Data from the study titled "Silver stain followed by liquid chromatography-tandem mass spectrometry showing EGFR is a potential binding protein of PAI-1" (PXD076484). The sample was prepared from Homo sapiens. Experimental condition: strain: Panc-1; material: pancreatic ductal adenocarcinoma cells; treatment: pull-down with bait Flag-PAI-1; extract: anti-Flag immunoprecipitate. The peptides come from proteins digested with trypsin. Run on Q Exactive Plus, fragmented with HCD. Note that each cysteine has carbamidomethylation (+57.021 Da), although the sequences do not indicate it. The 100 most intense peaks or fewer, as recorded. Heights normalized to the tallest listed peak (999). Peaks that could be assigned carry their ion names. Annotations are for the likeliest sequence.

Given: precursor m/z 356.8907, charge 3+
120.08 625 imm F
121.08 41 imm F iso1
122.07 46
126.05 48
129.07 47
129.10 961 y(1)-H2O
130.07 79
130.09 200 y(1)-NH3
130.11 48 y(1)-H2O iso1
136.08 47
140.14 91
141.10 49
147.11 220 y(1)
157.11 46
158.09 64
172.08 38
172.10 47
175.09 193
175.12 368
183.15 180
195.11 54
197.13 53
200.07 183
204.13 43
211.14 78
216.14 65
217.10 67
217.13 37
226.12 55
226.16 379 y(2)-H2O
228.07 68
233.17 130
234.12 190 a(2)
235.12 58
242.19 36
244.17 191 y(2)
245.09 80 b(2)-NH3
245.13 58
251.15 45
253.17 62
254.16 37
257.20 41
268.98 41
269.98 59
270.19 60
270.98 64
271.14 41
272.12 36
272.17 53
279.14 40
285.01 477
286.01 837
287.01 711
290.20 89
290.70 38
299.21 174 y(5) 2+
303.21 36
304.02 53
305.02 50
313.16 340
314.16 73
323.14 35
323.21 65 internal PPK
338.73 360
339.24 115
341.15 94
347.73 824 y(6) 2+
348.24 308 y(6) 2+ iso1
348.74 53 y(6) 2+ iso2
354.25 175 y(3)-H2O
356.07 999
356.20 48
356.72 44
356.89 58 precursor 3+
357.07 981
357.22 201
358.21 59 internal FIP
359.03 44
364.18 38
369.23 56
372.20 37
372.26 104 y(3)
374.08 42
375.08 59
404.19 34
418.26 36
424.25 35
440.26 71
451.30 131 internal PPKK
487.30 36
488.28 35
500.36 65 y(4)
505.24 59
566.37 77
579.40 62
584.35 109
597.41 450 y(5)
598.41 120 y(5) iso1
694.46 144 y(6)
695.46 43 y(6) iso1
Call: NFIPPKKPK (near certain)
Matched intensity: 38%
Neutral mass: 1067.650 Da
Order not shown by the fragments: N1-I3